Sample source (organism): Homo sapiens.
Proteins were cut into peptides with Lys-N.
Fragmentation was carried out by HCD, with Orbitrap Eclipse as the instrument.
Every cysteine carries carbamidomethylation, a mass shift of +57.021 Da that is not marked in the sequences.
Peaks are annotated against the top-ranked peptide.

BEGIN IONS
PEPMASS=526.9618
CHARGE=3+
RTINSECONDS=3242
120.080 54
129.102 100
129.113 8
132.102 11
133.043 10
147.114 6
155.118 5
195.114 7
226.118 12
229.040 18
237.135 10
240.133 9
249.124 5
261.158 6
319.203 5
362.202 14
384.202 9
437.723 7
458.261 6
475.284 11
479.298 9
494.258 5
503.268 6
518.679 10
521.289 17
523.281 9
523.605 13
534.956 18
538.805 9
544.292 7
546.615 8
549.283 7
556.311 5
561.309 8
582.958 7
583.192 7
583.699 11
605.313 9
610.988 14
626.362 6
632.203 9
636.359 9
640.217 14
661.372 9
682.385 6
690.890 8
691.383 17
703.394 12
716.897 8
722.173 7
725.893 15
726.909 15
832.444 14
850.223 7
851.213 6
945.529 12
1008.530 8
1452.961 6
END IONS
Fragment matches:
120.08 → imm F
129.10 → y1-H2O
147.11 → y1
240.13 → b2-H2O
261.16 → y2
362.20 → y3
458.26 → y4-NH3
475.28 → y4
494.26 → b8-H2O++
503.27 → b8++
521.29 → precursor-NH3+++
544.29 → b9-NH3++
661.37 → y11++
703.39 → y6
716.90 → b12++
725.89 → y12++
832.44 → y7
945.53 → y8
Sequences that fit:
  KEFTKLEEVLTNK [99%]
PTMs: none
Elemental formula: C71H119N17O23
Theoretical neutral mass: 1577.8665 Da
Backbone bonds with an ion: 10 of 12
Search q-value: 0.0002
Protein: Glutathione S-transferase omega-1 (GSTO1, P78417)
Location: 148-160
Order not fixed by the main ion series: F3-K5